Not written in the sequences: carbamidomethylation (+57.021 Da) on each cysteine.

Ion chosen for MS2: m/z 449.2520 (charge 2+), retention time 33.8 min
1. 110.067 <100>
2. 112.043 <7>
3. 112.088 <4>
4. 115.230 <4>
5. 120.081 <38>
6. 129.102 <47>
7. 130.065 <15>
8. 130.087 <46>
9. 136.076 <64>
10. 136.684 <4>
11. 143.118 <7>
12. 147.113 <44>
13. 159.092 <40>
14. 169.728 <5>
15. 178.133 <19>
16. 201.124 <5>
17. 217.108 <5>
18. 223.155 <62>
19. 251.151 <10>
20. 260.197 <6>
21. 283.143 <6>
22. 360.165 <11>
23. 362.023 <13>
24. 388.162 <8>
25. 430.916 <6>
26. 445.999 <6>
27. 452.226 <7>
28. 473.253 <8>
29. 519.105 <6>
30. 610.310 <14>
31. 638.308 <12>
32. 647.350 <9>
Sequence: HIGSGWIK
Assignment confidence: 0.95
Modifications: none | Calculated monoisotopic mass: 896.4868 Da | Source protein: Alpha-1,4 glucan phosphorylase (glgP, S5ZNQ0) | Residues: 482-489 | Observed mass: 896.489 Da
Assigned peaks:
a2 223.155
y1-H2O 129.102
y1-NH3 130.087
y1 147.113
imm(W) 159.092
a6 610.310
b6 638.308
b2 251.151
y6 647.350
int. GSGW 388.162
b5 452.226
y2 260.197

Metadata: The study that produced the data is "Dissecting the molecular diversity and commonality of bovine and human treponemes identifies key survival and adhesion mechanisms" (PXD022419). Sample conditions: organism: Treponema pedis; material: cell pellet. The proteins underwent trypsin digestion. Instrument of acquisition: Q Exactive.